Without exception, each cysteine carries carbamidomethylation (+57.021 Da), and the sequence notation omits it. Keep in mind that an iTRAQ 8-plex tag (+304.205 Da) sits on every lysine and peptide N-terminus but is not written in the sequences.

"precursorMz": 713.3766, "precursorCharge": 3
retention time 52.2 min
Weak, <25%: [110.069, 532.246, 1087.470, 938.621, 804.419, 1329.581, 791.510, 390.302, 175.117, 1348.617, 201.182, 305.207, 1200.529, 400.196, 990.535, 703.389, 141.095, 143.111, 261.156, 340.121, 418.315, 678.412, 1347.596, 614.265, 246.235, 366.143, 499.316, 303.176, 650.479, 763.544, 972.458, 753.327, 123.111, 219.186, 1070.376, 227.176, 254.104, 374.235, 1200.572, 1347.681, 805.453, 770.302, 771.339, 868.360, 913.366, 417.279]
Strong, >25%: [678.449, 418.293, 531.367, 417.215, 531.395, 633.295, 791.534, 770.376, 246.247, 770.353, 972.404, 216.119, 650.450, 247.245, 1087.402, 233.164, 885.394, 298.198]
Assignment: ILFIFIDSDHTDNQR (confident)
Mods: only the fixed ones | Calculated mass: 2137.1111 Da | Cleavages seen: 12 of 14 | Measured neutral mass: 2137.108 Da
Peak annotations:
* 110.069 = H immonium
* 175.117 = y1
* 303.176 = y2
* 390.302 = a1
* 400.196 = y3-NH3
* 417.215 = y3
* 418.293 = b1
* 532.246 = y4
* 633.295 = y5
* 650.450 = a3
* 678.449 = b3
* 753.327 = y6-NH3
* 770.353 = y6
* 791.534 = b4
* 868.360 = y7-NH3
* 885.394 = y7
* 972.404 = y8
* 1200.529 = y10
* 1329.581 = y11-H2O
* 1347.596 = y11

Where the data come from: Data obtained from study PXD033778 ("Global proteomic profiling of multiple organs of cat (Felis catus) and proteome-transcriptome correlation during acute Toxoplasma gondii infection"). Organism: Felis catus. Conditions of this sample: time: 7 days post-infection. The proteins had been digested by trypsin. Tandem mass spectra were obtained on TripleTOF 5600.